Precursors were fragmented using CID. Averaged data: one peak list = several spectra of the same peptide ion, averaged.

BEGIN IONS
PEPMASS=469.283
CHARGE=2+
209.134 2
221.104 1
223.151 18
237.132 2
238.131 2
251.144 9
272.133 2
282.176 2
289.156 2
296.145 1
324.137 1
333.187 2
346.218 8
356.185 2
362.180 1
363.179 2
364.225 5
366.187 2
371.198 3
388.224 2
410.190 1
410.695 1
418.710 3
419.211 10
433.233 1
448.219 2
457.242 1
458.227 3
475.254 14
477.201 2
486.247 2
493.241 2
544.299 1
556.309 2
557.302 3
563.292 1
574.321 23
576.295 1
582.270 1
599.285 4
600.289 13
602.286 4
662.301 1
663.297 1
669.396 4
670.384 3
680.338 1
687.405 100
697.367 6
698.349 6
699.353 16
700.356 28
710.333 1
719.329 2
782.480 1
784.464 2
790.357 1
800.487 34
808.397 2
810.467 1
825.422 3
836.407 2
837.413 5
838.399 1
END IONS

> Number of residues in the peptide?
Length: 9 residues.

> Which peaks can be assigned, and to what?
289.156 y3, 388.224 y4, 475.254 y5, 238.131 y5(2+), 574.321 y6, 687.405 y7, 800.487 y8, 251.144 b2, 364.225 b3, 272.133 y3-NH3, 371.198 y4-NH3, 457.242 y5-H2O, 458.227 y5-NH3, 556.309 y6-H2O, 669.396 y7-H2O, 670.384 y7-NH3, 782.480 y8-H2O, 346.218 b3-H2O, 223.151 a2

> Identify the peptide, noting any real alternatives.
#1 HILVSVGGR	very strong, 99%

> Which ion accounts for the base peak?
m/z 687.405 is due to y7, that is, the last 7 residues (LVSVGGR), charge 1+.